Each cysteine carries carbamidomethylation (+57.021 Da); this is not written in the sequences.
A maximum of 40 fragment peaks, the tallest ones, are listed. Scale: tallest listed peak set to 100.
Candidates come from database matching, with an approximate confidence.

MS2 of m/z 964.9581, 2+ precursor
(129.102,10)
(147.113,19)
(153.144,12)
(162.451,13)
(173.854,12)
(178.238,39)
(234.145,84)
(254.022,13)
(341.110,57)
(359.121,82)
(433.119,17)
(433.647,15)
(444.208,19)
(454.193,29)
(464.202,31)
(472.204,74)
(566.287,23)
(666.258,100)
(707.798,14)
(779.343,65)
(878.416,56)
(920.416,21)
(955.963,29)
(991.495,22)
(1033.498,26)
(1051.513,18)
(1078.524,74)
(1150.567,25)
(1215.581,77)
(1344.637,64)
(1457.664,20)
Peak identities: 147.113 -> y1 +K, 234.145 -> y2 +S, 464.202 -> y4 +DD, 666.258 -> y6 +SD, 779.343 -> y7 +I, 878.416 -> y8 +V, 991.495 -> y9 +I, 1078.524 -> y10 +S, 1215.581 -> y11 +H, 1344.637 -> y12 +E, 359.121 -> b3 +END, 472.204 -> b4 +L, 1051.513 -> b9, 1150.567 -> b10 +V, 129.102 -> y1-H2O, 341.110 -> b3-H2O, 454.193 -> b4-H2O, 920.416 -> b8-H2O, 1033.498 -> b9-H2O, 444.208 -> a4, 955.963 -> precursor-H2O^2, 433.119 -> SDDD internal
Putative peptide: ENDLIEHSIVISDDDSK - high
Theoretical neutral mass: 1927.9011 Da | Mass error: +0.3 ppm | Intensity explained: 86% | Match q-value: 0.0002 | Protein match: Chromatin assembly factor 1 subunit A-like (LOC113503548, A0A7E5WM03) | Protein's organism: Trichoplusia ni | Observed mass: 1927.902 Da | Order not fixed by the main ion series: E1-D3, S12-D13

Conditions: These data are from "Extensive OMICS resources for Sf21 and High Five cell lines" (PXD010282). Organisms in this study: Spodoptera frugiperda and Trichoplusia ni. Conditions of this sample: strain: High Five; material: cells; extract: tryptic peptides, high pH reversed-phase prefractionated; method: MaxQuant Andromeda peak list, HCD FTMS. Protein digestion was performed with trypsin. Fragments with a clear isotope pattern were recalculated as singly charged ions.